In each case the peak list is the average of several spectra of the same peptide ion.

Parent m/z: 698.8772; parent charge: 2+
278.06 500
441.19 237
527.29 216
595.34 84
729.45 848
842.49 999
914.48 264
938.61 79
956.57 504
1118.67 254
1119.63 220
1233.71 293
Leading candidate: YN(deam)YLINQLNIK, probability 0.50; or YNYLIN(deam)QLNIK, probability 0.25; or YNYLINQLN(deam)IK, probability 0.15
Positional isomers that this scan does not fully resolve.
Peak identities, taking the likeliest candidate:
y6	729.45
y7	842.49
y9	1118.67
y10	1233.71
y8-17	938.61
a4	527.29

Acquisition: The sample is from Escherichia coli. Fragment ions were generated by HCD. Expect fragment mass errors of up to 0.5 m/z.